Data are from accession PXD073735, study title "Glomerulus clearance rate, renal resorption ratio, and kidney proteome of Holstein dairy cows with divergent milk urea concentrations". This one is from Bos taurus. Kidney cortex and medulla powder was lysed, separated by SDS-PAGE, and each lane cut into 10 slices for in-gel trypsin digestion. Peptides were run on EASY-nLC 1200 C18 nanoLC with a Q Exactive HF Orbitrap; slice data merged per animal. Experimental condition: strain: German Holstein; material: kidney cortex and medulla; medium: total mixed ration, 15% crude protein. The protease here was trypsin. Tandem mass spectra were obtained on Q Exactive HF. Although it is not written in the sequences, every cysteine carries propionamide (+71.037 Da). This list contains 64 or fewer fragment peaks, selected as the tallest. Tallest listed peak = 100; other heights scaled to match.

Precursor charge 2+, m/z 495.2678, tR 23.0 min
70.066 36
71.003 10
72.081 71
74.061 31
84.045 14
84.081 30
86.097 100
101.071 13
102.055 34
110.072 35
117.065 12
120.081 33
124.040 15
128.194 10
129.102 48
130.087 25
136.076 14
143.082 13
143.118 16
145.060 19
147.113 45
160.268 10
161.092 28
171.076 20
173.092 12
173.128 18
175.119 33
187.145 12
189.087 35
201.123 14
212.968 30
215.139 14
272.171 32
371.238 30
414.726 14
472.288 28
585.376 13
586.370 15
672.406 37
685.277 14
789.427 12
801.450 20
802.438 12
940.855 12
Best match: TSESITPVR (secure)
Molecular formula: C41H72N12O16; Cleavages seen: 6 of 8; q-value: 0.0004; Taxon: Bos taurus; Neutral mass: 988.521 Da
Matched peaks:
70.066 36 imm. P
71.003 10 unassigned
72.081 71 imm. V
74.061 31 a1
84.045 14 imm. E-H2O
84.081 30 unassigned
86.097 100 imm. L/I
101.071 13 unassigned
102.055 34 imm. E
110.072 35 unassigned
117.065 12 unassigned
120.081 33 unassigned
124.040 15 unassigned
128.194 10 unassigned
129.102 48 unassigned
130.087 25 unassigned
136.076 14 unassigned
143.082 13 unassigned
143.118 16 unassigned
145.060 19 unassigned
147.113 45 unassigned
160.268 10 unassigned
161.092 28 a2
171.076 20 b2-H2O
173.092 12 unassigned
173.128 18 internal SI-CO
175.119 33 y1
187.145 12 internal IT-CO
189.087 35 b2
201.123 14 internal SI
212.968 30 unassigned
215.139 14 internal IT
272.171 32 unassigned
371.238 30 y3
414.726 14 unassigned
472.288 28 y4
585.376 13 y5
586.370 15 unassigned
672.406 37 y6
685.277 14 unassigned
789.427 12 unassigned
801.450 20 y7
802.438 12 unassigned
940.855 12 unassigned